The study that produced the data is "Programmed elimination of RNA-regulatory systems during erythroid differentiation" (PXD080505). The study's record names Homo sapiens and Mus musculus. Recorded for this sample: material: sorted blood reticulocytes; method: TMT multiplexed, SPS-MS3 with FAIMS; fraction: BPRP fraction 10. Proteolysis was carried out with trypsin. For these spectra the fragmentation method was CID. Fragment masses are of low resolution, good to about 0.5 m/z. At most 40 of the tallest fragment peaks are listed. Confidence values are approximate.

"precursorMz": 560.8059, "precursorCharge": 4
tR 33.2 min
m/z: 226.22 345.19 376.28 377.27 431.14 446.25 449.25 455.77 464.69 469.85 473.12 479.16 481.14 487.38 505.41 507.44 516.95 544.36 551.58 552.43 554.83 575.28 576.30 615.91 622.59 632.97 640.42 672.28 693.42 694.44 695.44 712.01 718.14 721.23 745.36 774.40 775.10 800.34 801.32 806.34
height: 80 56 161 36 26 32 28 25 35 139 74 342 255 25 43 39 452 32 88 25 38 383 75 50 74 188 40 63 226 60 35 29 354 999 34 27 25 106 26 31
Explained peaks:
y_1 +K[TMT6plex]: 376.28
y_2 +E: 505.41
y_4 +MG: 693.42
y_5 +L: 806.34
y_8^2 +GTH: 551.58
y_9^2 +E: 615.91
y_11^2 +PL: 721.23
y_11^3: 481.14
b_5: 800.34
b_11^2: 718.14
b_11^3: 479.16
b_12^2 +L: 774.40
b_12^3: 516.95
y_2-18: 487.38
y_3-18: 544.36
y_1 M+1: 377.27
y_4 M+1: 694.44
b_5 M+1: 801.32
Rank 1: DTEPK[TMT6plex]PLEGTHLMGEK[TMT6plex]
How sure: confident, 99%
Lower-ranked matches: none
Elemental formula: C92[13C]8H164N22[15N]2O31S
Theoretical neutral mass: 2239.1924 Da
Bond coverage: 7 of 15
Taxon: Mus musculus
Measured neutral mass: 2239.194 Da